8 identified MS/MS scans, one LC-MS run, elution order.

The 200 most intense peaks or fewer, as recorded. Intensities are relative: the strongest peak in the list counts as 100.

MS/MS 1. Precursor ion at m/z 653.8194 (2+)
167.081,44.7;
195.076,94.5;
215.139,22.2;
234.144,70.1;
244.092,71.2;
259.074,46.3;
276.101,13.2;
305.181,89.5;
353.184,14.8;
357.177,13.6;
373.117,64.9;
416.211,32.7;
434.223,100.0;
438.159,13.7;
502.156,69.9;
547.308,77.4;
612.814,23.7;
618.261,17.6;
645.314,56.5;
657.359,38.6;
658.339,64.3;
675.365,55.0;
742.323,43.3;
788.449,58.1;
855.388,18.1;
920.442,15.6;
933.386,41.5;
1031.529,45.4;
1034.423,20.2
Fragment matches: 234.144 = y2 +SK | 305.181 = y3 +A | 434.223 = y4 +E | 547.308 = y5 +I | 675.365 = y6 +Q | 788.449 = y7 +I | 1031.529 = y9 +NE | 276.101 = b2 +QM[Oxidation] | 416.211 = y4-H2O | 657.359 = y6-H2O | 658.339 = y6-NH3 | 259.074 = b2-NH3 | 373.117 = b3-NH3 | 502.156 = b4-NH3 | 742.323 = b6-H2O | 244.092 = int. NE | 357.177 = int. NEI
Candidate: QM[Oxidation]NEIQIEASK
Est. probability: 0.99
Runners-up: -
Formula: C53H91N15O21S
Calculated mass: 1305.6235 Da
Mass error: +0.6 ppm
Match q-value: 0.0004
Protein's organism: Salmo salar

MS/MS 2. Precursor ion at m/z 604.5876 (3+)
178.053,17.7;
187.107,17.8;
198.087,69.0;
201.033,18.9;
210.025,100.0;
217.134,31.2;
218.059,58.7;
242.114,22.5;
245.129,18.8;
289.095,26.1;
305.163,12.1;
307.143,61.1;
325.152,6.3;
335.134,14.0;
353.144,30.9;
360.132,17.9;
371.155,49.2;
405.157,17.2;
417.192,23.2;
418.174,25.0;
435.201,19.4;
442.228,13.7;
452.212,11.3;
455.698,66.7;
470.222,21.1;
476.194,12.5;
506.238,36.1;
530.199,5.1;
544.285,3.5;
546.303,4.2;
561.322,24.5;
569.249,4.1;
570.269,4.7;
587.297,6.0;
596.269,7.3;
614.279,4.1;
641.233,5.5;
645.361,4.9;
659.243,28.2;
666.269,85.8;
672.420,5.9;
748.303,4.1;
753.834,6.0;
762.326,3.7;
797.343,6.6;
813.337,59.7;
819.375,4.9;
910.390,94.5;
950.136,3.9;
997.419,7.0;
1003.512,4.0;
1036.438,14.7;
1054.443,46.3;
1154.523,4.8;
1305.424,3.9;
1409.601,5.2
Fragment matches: 307.143 = y2 +C[Carbamidomethyl]K | 435.201 = y3 +Q | 506.238 = y4 +A | 666.269 = y5 +C[Carbamidomethyl] | 813.337 = y6 +F | 910.390 = y7 +P | 455.698 = y7 2+ | 997.419 = y8 +S | 1054.443 = y9 +G | 762.326 = y14 2+ | 218.059 = b2 +GC[Carbamidomethyl] | 289.095 = b3 +A | 530.199 = b6 +PGS | 659.243 = b7 +E | 417.192 = y3-H2O | 418.174 = y3-NH3 | 1036.438 = y9-H2O | 641.233 = b7-H2O | 217.134 = int. PF-CO | 242.114 = int. PGS | 245.129 = int. PF | 360.132 = int. C[Carbamidomethyl]AQ | 371.155 = int. PGSE | 405.157 = int. PFC[Carbamidomethyl] | 470.222 = int. PGSEV | 476.194 = int. PFC[Carbamidomethyl]A
Candidate: GC[Carbamidomethyl]APGSEVGSPFC[Carbamidomethyl]AQC[Carbamidomethyl]K
Est. probability: 0.99
Runners-up: -
Formula: C73H114N22O26S3
Calculated mass: 1810.7437 Da
Mass error: -1.5 ppm
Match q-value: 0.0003

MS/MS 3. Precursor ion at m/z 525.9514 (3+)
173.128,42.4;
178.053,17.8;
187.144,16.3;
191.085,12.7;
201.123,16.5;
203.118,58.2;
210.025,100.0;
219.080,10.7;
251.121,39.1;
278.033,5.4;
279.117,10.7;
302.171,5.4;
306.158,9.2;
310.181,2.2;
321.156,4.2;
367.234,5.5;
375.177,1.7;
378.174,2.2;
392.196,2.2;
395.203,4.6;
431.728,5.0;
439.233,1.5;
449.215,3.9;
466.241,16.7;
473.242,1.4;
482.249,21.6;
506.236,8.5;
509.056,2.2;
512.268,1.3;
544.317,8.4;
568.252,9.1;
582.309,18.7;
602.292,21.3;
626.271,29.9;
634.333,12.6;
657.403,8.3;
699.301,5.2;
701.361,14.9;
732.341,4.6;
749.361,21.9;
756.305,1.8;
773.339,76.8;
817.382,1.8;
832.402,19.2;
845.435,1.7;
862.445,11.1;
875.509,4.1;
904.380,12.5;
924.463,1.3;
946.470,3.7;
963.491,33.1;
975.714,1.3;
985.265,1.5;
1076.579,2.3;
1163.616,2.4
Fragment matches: 392.196 = y3 +NMK | 506.236 = y4 +N | 634.333 = y5 +K | 749.361 = y6 +D | 862.445 = y7 +I | 431.728 = y7 2+ | 963.491 = y8 +T | 482.249 = y8 2+ | 1076.579 = y9 +I | 1163.616 = y10 +S | 582.309 = y10 2+ | 732.341 = y6-NH3 | 946.470 = y8-NH3 | 473.242 = y8-H2O 2+ | 302.171 = int. SIT
Candidate: EGLISITIDKNNMK
Est. probability: 0.99
Runners-up: -
Formula: C67H118N18O23S
Calculated mass: 1574.8338 Da
Mass error: -0.9 ppm
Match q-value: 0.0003
Protein's organism: Salmo salar

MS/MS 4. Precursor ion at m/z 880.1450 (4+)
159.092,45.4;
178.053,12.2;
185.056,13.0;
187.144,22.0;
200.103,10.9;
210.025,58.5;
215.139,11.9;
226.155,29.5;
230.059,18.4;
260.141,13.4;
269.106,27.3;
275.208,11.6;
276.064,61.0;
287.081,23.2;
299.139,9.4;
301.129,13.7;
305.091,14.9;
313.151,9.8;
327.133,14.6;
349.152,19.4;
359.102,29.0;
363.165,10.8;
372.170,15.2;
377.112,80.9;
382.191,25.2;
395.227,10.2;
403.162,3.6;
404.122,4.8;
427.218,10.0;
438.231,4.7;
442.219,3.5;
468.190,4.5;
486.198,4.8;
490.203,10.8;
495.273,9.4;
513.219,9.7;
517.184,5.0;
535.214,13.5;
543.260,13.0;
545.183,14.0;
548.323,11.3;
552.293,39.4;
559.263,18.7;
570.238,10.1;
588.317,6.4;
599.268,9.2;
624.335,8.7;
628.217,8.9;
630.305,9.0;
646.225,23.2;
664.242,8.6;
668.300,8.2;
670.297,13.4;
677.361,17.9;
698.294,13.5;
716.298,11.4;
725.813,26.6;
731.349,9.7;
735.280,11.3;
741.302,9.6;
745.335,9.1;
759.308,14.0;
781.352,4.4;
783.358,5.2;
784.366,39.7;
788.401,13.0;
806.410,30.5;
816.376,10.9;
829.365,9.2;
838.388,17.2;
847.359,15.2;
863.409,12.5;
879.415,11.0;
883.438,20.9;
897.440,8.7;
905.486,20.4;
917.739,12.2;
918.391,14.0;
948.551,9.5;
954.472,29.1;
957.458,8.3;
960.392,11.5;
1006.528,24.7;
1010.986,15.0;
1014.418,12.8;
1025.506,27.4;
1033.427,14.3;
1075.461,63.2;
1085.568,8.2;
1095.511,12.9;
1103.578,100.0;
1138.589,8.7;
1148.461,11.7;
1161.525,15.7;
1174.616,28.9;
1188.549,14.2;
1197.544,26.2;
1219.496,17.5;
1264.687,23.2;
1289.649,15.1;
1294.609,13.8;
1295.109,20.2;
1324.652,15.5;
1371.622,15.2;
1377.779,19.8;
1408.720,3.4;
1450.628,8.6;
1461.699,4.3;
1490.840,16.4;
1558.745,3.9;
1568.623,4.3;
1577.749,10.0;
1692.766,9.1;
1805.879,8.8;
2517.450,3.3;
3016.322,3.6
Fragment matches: 275.208 = y2 +KK | 548.323 = y4 +C[Carbamidomethyl]I | 677.361 = y5 +E | 806.410 = y6 +E | 905.486 = y7 +V | 1006.528 = y8 +T | 1103.578 = y9 +P | 552.293 = y9 2+ | 1174.616 = y10 +A | 1289.649 = y11 +D | 1577.749 = y13 +C[Carbamidomethyl]Q | 1692.766 = y14 +D | 1010.986 = y17 2+ +SKI | 1161.525 = y20 2+ +DGE | 276.064 = b2 +C[Carbamidomethyl]D | 377.112 = b3 +T | 664.242 = b5 +WT | 788.401 = y6-H2O | 1085.568 = y9-H2O | 1095.511 = y19-NH3 2+ | 1188.549 = y21-NH3 2+ | 359.102 = b3-H2O | 545.183 = b4-H2O | 646.225 = b5-H2O | 759.308 = b6-H2O | 960.392 = b8-H2O | 349.152 = int. NSF | 403.162 = int. DTW | 404.122 = int. DC[Carbamidomethyl]Q | 427.218 = int. PTVE | 716.298 = int. PTVEEC[Carbamidomethyl] | 159.092 = immonium W
Candidate: C[Carbamidomethyl]DTWTINSFADGESKIDC[Carbamidomethyl]QDAPTVEEC[Carbamidomethyl]IKK
Est. probability: 0.99
Runners-up: -
Formula: C147H229N39O55S3
Calculated mass: 3516.5483 Da
Mass error: +0.7 ppm
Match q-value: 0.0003

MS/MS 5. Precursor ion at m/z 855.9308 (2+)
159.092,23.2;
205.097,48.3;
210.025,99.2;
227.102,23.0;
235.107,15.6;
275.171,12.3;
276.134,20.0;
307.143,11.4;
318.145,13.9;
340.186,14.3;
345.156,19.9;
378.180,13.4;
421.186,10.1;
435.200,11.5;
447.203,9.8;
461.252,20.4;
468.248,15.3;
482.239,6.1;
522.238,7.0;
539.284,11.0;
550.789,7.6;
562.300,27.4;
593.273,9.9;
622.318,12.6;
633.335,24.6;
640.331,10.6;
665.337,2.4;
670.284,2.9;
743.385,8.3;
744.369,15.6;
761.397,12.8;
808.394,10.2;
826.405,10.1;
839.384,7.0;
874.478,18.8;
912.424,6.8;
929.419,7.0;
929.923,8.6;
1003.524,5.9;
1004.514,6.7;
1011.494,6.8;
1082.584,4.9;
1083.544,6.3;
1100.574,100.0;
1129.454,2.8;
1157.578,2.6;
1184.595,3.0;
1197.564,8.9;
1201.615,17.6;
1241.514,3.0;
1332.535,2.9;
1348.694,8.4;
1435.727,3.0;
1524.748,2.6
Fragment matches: 275.171 = y2 +QK | 461.252 = y3 +W | 562.300 = y4 +T | 633.335 = y5 +A | 761.397 = y6 +Q | 874.478 = y7 +I | 1003.524 = y8 +E | 1100.574 = y9 +P | 550.789 = y9 2+ | 1201.615 = y10 +T | 1348.694 = y11 +F | 1435.727 = y12 +S | 205.097 = b2 +FG | 276.134 = b3 +A | 743.385 = y6-H2O | 744.369 = y6-NH3 | 1083.544 = y9-NH3 | 1184.595 = y10-NH3 | 345.156 = b4-H2O | 593.273 = b6-H2O | 227.102 = int. PE | 235.107 = int. SF | 340.186 = int. PEI | 468.248 = int. PEIQ | 539.284 = int. PEIQA | 640.331 = int. PEIQAT | 159.092 = immonium W
Candidate: FGASFTPEIQATWQK
Est. probability: 0.99
Runners-up: -
Formula: C80H115N19O23
Calculated mass: 1709.8413 Da
Mass error: +3.3 ppm
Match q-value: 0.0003

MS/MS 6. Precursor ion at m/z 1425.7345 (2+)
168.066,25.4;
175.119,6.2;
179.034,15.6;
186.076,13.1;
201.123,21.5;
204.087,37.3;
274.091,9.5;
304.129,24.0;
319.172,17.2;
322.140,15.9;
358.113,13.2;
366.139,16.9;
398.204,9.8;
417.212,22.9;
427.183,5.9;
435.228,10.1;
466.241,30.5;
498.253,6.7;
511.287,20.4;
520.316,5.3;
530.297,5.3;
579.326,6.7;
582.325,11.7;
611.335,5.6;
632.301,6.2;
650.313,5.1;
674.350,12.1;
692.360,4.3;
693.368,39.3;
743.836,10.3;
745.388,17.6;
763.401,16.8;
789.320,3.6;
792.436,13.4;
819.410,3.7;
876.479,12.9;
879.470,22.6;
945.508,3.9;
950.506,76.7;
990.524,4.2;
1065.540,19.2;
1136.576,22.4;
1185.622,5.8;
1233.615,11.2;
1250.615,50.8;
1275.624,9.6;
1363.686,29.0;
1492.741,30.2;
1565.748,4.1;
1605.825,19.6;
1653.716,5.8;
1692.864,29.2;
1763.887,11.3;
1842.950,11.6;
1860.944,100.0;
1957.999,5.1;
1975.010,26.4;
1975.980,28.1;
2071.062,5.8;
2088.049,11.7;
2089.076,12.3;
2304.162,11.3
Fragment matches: 175.119 = y1 +R | 319.172 = y3 +GS | 466.241 = y4 +F | 579.326 = y5 +I | 693.368 = y6 +N | 792.436 = y7 +V | 879.470 = y8 +S | 950.506 = y9 +A | 1065.540 = y10 +D | 1136.576 = y11 +A | 1250.615 = y12 +N | 1363.686 = y13 +I | 1492.741 = y14 +E | 1605.825 = y15 +L | 1692.864 = y16 +S | 1763.887 = y17 +A | 1860.944 = y18 +P | 1975.010 = y19 +N | 2088.049 = y20 +L | 322.140 = b3 +AYS | 435.228 = b4 +L | 692.360 = b7 +LSG | 763.401 = b8 +A | 876.479 = b9 +L | 990.524 = b10 +N | 1842.950 = y18-H2O | 2071.062 = y20-NH3 | 304.129 = b3-H2O | 417.212 = b4-H2O | 530.297 = b5-H2O | 674.350 = b7-H2O | 745.388 = b8-H2O | 201.123 = int. SL | 498.253 = int. PASLE
Candidate: AYSLLSGALNPASLEINADASVNIFGSR
Est. probability: 0.99
Runners-up: -
Formula: C125H200N34O42
Calculated mass: 2849.4559 Da
Mass error: -0.5 ppm
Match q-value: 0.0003
Protein's organism: Salmo salar

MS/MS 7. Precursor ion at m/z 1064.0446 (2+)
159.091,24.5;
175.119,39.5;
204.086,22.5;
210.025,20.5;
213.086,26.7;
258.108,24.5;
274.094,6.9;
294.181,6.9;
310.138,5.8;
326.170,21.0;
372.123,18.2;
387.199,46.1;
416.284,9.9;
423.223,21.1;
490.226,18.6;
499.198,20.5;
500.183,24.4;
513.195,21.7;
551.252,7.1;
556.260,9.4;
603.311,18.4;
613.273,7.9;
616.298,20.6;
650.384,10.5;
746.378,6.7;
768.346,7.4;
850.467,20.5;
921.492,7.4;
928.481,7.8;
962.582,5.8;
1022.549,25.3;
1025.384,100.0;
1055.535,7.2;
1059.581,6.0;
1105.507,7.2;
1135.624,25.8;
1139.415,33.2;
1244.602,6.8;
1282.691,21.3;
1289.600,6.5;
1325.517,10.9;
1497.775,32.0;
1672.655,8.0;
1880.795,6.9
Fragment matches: 416.284 = y4 | 650.384 = y6 +SF | 850.467 = y8 +AE | 921.492 = y9 +A | 1022.549 = y10 +T | 1135.624 = y11 +L | 1282.691 = y12 +F | 1497.775 = y14 +SQ | 1105.507 = b9 | 372.123 = b3-NH3 | 499.198 = b4-H2O | 500.183 = b4-NH3 | 613.273 = b5-NH3 | 1055.535 = p-NH3 2+
Candidate: QMEQISQFLTAAESFGVIK
Est. probability: 0.90
Runners-up: -
Formula: C95H151N23O30S
Calculated mass: 2126.0718 Da
Mass error: +1.3 ppm
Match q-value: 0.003
Protein's organism: Salmo salar

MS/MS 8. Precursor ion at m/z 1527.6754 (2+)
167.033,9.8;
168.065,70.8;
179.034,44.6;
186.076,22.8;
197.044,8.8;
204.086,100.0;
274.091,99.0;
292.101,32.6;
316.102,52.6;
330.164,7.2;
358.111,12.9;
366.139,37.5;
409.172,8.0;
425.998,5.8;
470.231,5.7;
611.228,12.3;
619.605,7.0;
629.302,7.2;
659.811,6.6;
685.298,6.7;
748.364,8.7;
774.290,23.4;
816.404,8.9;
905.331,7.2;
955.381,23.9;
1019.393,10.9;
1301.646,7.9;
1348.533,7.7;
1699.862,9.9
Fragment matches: 409.172 = y3 +DM[Oxidation]K | 611.228 = y5 +SD | 774.290 = y6 +Y | 905.331 = y7 +M | 1348.533 = y11 | 955.381 = y16 2+ | 816.404 = b8
Candidate: ASQLSSELDTLITDTMSELNMYSDDM[Oxidation]K
Est. probability: 0.90
Runners-up: -
Formula: C125H204N30O52S3
Calculated mass: 3053.3403 Da
Mass error: -1.3 ppm
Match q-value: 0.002
Protein's organism: Salmo salar

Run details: Material from Salmo salar was analysed. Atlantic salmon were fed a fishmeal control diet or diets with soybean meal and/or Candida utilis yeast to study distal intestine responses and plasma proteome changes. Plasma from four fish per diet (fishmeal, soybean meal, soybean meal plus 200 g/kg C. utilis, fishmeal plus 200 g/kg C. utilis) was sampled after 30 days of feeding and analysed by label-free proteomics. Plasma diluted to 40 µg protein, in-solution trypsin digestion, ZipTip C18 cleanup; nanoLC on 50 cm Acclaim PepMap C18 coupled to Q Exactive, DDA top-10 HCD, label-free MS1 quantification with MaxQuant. Experimental condition: material: blood plasma. For digestion, trypsin was used. Tandem mass spectra were obtained on Q Exactive.